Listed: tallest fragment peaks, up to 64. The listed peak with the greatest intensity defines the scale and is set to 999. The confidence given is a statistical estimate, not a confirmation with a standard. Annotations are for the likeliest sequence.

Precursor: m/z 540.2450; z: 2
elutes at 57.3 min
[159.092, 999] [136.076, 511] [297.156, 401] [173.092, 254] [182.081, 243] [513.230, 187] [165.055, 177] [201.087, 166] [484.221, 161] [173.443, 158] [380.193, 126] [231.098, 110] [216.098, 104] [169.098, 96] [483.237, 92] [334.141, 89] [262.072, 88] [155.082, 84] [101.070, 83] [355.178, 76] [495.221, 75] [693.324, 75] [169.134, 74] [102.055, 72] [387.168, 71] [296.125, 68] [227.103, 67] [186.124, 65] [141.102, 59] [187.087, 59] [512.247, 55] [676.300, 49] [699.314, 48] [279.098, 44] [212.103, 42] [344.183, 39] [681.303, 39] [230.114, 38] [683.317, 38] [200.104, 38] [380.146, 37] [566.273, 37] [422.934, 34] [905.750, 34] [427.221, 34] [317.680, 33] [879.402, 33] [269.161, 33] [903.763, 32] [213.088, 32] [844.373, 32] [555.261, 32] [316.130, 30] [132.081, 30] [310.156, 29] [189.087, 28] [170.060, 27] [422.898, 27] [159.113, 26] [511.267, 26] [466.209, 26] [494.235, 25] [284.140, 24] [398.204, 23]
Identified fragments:
y1 182.08
y2 296.13
y6 693.32
y7 879.40
b2 201.09
b3 387.17
b4 484.22
b5 555.26
b6 683.32
y2-NH3 279.10
y3-NH3 380.15
y6-NH3 676.30
b4-H2O 466.21
a2 173.09
PA-CO internal 141.10
PA internal 169.10
AQ internal 200.10
QT-H2O internal 212.10
TN internal 216.10
QT internal 230.11
WP internal 284.14
PAQ internal 297.16
EW internal 316.13
WPA internal 355.18
PAQT internal 398.20
WPAQ internal 483.24
PAQTN internal 512.25
Imm-Q 101.07
Imm-E 102.06
Imm-Y 136.08
Imm-W 159.09
Possible sequences:
1) AEWPAQTNY	high, 99%
Calculated mass: 1078.4720 Da; Precursor error: +3.2 ppm; Share of listed intensity explained: 67%; Bonds covered: 7 of 8; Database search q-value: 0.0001; Residues whose order the peaks leave open: A1-E2

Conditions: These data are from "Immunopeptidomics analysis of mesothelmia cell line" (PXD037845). The origin of the sample is Homo sapiens. Protease digestion: not performed. The measurements were made on Orbitrap Fusion.